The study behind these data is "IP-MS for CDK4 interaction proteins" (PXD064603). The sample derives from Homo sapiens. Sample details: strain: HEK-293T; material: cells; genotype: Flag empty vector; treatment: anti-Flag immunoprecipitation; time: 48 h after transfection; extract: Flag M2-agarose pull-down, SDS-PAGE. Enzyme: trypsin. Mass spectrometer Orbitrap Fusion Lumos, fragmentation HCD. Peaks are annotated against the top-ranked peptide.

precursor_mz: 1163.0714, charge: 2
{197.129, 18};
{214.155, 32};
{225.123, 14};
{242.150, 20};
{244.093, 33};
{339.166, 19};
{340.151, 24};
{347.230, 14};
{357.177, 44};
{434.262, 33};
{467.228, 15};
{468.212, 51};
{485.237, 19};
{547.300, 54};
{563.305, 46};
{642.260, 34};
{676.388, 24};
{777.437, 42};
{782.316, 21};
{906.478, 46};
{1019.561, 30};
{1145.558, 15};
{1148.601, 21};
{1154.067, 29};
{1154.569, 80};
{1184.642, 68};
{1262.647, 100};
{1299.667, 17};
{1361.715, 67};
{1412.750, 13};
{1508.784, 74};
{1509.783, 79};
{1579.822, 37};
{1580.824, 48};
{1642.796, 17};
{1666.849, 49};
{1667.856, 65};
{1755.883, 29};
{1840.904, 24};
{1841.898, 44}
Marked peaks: y11 at 1262.647, y13+i at 1509.783, y13 at 1508.784, y12 at 1361.715, y15+i at 1667.856, b4-17 at 468.212, y15 at 1666.849, y14+i at 1580.824, y5 at 563.305, y8 at 906.478, b3 at 357.177, y16+i at 1841.898, y7 at 777.437, y14 at 1579.822, b5-17 at 642.260, y4 at 434.262, int. DQ at 244.093, a2 at 214.155, y9 at 1019.561, p-18(2+) at 1154.067, y6 at 676.388, y16 at 1840.904, b3-17 at 340.151, y10 at 1148.601, b2 at 242.150, b3-18 at 339.166, b4 at 485.237, b4-18 at 467.228, y3 at 347.230, b2-17 at 225.123
Match: QLDQC[Propionamide]SAFVNEIETIESSLK (probable)
Formula: C99H161N25O37S; Precursor mass error: +3.3 ppm; Intensity explained: 78%; Protein match: Utrophin (UTRN, P46939)